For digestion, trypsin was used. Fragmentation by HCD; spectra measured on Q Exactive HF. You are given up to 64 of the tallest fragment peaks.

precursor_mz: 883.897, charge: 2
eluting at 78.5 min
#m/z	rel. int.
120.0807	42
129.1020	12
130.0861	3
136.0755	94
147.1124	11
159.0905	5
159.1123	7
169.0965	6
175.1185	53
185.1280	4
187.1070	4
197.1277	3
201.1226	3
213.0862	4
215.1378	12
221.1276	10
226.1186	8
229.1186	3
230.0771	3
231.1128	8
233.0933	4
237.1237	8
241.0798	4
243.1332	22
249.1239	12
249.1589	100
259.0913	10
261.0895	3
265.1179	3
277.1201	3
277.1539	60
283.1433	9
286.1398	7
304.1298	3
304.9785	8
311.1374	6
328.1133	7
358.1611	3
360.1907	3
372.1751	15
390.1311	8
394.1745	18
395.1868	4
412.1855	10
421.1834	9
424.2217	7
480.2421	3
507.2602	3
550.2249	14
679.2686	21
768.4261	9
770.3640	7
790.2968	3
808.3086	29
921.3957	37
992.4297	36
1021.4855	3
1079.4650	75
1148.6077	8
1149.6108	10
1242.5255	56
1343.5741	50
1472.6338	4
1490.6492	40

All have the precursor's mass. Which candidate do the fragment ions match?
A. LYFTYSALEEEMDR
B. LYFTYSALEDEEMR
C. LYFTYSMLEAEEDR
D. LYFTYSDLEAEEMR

Candidate A. The number of matched b and y ions is 13 for A, 11 for B, 8 for C and 8 for D.

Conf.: 0.99
Peak assignments:
120.0807 → immonium F
136.0755 → immonium Y
175.1185 → y1
185.1280 → internal AL
215.1378 → internal LE-CO
221.1276 → internal FT-CO
231.1128 → internal FT-H2O
233.0933 → internal EM-CO
237.1237 → internal TY-CO
241.0798 → internal EE-H2O
243.1332 → internal LE
249.1239 → internal FT
249.1589 → a2
259.0913 → internal EE
261.0895 → internal EM
265.1179 → internal TY
277.1539 → b2
283.1433 → internal YF-CO
311.1374 → internal YF
372.1751 → internal LEE
390.1311 → internal EEM
394.1745 → internal YFT-H2O
412.1855 → internal YFT
421.1834 → y3
424.2217 → b3
507.2602 → b4-H2O
550.2249 → y4
679.2686 → y5
790.2968 → y6-H2O
808.3086 → y6
921.3957 → y7
992.4297 → y8
1079.4650 → y9
1242.5255 → y10
1343.5741 → y11
1472.6338 → y12-H2O
1490.6492 → y12